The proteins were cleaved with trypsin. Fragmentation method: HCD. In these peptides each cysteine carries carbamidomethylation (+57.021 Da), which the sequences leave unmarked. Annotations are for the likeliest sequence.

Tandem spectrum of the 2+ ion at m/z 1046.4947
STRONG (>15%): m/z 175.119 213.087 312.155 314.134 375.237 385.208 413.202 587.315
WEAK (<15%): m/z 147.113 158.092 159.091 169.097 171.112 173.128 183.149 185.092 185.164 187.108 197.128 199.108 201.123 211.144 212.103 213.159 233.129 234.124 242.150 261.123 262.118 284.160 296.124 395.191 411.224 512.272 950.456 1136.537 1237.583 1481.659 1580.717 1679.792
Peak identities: [(587.315, "y5"), (314.134, "b3"), (213.087, "int. PD"), (375.237, "y3"), (413.202, "b4"), (312.155, "int. PDV"), (175.119, "y1"), (385.208, "a4"), (199.108, "b2"), (512.272, "b5"), (411.224, "int. PDVV"), (159.091, "Imm-W"), (171.112, "a2"), (1580.717, "y13"), (1481.659, "y12"), (185.092, "int. PD-28"), (296.124, "b3-18"), (201.123, "int. LS"), (395.191, "b4-18"), (1237.583, "y10"), (1679.792, "y14"), (950.456, "y8"), (1136.537, "y9"), (173.128, "int. LS-28"), (158.092, "y1-17")]
Ranking:
1. TPDVVVDETWFTDPDLSR [99%]
Chemical formula: C93H138N22O33; Bonds covered: 11 of 17; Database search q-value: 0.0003; Measured neutral mass: 2090.975 Da; Residues whose order the peaks leave open: T1-P2, D7-E8, F11-D13, P14-D15, L16-S17